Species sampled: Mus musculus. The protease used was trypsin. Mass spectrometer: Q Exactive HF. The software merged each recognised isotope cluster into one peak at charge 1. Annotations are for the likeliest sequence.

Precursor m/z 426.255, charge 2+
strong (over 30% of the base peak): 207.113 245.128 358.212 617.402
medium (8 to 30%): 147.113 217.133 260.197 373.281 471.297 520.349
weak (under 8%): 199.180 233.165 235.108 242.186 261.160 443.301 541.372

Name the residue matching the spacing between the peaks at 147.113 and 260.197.
The step is 113.084; leucine or isoleucine (L/I) has residue mass 113.084 and matches it.

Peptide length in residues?
Residue count: 7.

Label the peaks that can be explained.
m/z 147.113: y1
m/z 207.113: a2
m/z 217.133: internal-PF-CO
m/z 233.165: internal-FL-CO
m/z 235.108: b2
m/z 242.186: y2-H2O
m/z 245.128: internal-PF
m/z 260.197: y2
m/z 261.160: internal-FL
m/z 358.212: internal-PFL
m/z 373.281: y3
m/z 471.297: internal-PFLL
m/z 520.349: y4
m/z 617.402: y5

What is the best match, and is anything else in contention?
AYPFLLK
Match probability: 0.99

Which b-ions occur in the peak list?
b2.